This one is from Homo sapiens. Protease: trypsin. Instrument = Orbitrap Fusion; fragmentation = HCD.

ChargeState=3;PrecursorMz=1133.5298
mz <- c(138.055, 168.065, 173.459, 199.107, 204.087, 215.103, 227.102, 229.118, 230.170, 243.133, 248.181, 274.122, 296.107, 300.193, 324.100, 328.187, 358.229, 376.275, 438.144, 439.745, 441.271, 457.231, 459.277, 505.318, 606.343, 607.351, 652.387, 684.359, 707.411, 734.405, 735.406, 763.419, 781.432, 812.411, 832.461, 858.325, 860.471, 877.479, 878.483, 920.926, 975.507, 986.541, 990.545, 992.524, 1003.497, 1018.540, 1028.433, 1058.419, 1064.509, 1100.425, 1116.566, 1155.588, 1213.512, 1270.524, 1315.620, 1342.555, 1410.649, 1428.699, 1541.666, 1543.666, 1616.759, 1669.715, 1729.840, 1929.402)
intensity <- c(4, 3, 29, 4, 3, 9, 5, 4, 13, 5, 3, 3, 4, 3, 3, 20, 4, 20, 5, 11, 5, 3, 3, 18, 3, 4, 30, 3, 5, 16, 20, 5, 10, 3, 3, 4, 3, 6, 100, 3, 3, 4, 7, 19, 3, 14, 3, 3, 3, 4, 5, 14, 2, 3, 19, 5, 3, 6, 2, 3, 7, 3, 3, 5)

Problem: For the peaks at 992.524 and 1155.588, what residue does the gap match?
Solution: The separation is 163.064, consistent with tyrosine (Y) at residue mass 163.063.

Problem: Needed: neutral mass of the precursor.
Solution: Mass (neutral) 3397.568 Da, computed as (m/z − 1.00728) × 3.

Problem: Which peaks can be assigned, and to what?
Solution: y5 = 878.48 | y3 = 652.39 | b3 = 328.19 | y1 = 376.28 | y6 = 992.52 | y8 = 1315.62 | y2 = 505.32 | y7 = 1155.59 | tag ion = 230.17 | y5++ = 439.75 | y4 = 781.43 | b2 = 215.10 | y11 = 1616.76 | y9 = 1428.70 | int. LE = 243.13 | y4-H2O = 763.42 | int. PE = 227.10 | int. C(+57.02)YN = 438.14 | b4 = 441.27 | int. PE-CO = 199.11 | int. C(+57.02)Y-CO = 296.11 | int. DI = 229.12 | int. C(+57.02)Y = 324.10 | y12 = 1729.84 | y6-NH3 = 975.51 | b14 = 1669.72 | b6 = 684.36 | a3 = 300.19 | b7 = 812.41 | int. IC(+57.02) = 274.12 | y5-H2O = 860.47 | b12 = 1410.65 | b13 = 1541.67

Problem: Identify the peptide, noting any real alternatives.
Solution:
1) VDILENQTMDNHMQLGMIC(+57.02)YNPEFEK(+229.16)	99%

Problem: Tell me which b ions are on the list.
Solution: b2, b3, b4, b6, b7, b12, b13 and b14.

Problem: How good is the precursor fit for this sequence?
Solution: Compared with the calculated m/z (1133.5291), the error amounts to +0.6 ppm.